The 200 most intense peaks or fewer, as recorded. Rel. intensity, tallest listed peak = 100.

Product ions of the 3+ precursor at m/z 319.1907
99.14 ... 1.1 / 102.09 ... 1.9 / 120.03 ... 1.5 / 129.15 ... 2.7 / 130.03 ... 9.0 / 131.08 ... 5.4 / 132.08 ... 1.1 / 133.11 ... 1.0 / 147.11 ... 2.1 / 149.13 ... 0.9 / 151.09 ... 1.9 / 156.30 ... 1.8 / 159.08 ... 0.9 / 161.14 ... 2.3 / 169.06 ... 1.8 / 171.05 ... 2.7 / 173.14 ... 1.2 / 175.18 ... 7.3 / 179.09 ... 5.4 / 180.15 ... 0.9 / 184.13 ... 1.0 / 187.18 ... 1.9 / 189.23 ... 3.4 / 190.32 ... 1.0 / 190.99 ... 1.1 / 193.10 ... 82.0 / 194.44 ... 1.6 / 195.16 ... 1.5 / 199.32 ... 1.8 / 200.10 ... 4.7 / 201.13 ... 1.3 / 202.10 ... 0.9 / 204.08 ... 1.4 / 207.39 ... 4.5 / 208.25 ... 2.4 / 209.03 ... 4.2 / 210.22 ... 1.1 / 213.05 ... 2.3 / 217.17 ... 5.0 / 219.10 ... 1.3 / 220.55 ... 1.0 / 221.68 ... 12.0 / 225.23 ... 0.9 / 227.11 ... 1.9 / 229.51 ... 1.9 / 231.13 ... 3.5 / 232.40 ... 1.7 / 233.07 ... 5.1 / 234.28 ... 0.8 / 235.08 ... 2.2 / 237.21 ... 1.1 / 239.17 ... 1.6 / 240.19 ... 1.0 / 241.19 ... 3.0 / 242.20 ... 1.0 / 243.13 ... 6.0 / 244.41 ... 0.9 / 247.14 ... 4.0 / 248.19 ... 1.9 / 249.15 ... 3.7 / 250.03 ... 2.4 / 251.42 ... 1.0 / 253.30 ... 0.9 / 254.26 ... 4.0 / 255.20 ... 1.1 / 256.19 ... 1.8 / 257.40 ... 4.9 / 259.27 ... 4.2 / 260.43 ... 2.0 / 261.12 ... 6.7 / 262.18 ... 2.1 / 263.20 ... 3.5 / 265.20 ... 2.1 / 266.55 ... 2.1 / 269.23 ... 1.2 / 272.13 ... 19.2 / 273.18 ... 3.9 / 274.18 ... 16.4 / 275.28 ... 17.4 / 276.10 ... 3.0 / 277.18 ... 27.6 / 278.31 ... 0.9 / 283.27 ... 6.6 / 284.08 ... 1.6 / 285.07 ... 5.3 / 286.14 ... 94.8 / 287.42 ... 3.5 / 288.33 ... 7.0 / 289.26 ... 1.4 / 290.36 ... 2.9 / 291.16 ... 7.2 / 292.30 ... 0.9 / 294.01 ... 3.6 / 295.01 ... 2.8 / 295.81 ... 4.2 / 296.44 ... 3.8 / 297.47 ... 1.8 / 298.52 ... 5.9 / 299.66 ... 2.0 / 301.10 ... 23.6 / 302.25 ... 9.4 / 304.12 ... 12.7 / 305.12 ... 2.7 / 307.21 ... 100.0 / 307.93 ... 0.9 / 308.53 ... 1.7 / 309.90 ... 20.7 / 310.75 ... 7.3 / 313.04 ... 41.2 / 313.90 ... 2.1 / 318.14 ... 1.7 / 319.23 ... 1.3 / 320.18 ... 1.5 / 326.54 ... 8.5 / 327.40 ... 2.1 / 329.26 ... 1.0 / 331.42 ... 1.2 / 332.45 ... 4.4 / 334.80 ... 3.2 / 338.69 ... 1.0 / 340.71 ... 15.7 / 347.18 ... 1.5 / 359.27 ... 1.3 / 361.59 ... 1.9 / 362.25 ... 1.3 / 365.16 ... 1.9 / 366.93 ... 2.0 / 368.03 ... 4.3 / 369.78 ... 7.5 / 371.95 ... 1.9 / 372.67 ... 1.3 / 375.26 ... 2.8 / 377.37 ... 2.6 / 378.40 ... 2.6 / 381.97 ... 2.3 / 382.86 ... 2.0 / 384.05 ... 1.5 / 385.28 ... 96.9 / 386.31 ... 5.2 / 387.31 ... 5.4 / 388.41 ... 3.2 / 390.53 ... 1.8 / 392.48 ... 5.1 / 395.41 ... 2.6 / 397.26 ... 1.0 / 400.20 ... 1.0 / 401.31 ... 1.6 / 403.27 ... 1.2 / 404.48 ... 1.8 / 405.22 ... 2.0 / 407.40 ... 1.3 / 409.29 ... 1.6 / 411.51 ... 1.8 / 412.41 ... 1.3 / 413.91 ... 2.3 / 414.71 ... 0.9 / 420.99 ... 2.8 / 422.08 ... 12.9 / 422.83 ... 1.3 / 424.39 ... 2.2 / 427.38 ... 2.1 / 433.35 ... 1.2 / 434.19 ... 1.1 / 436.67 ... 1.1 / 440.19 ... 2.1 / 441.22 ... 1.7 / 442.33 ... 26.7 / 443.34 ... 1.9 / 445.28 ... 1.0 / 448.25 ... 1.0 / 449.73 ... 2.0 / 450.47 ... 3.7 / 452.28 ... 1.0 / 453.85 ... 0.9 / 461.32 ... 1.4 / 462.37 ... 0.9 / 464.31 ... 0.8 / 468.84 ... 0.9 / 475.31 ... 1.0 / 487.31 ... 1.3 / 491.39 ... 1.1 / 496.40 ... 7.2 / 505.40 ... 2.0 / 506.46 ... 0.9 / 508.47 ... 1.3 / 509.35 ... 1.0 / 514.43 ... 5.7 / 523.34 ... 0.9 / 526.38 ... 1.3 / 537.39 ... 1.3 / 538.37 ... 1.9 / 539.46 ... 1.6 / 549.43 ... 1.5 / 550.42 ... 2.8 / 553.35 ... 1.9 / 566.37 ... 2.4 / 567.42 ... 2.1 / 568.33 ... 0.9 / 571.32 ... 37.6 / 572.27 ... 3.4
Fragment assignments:
| m/z | ion |
|---|---|
| 175.18 | y1 |
| 385.28 | y3 |
| 193.10 | y3^2 |
| 442.33 | b4 |
| 221.68 | b4^2 |
| 571.32 | b5 |
| 286.14 | b5^2 |
| 277.18 | b5-H2O^2 |
| 386.31 | y3 isotope |
| 443.34 | b4 isotope |
| 572.27 | b5 isotope |
Putative IDs: {"KALEEPLR": "99%"}
PTMs: none; Precursor mass error: +0.5 ppm; Intensity explained: 36%; Bonds covered: 3 of 7; Protein match: Chaperonin GroEL (groEL, Q18CT5); Location: 444-451; Species: Clostridioides difficile; Order taken from the database: K1-E4, P6-L7

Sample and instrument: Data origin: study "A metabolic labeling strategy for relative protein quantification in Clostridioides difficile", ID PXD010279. The origin of the sample is Clostridioides difficile 630. Cytosolic protein from sonicated cells, 14N sample mixed 1:1 with 15N heavy standard, SDS-PAGE with 10 gel slices, in-gel trypsin digestion, iRT peptides; nanoLC C18 80 min gradient, LTQ Orbitrap Velos Pro, top-20 DDA. The sample: strain: 630Δerm; material: cells; extract: cytosolic protein fraction; medium: brain heart infusion (BHI) complex medium; time: late exponential phase; internal standard: 15N-labelled cells grown on 15N-CDCM. Digested with trypsin. Fragmentation was carried out by CID, with LTQ Orbitrap Velos as the instrument. MS2 resolution: low (0.5 m/z tolerance).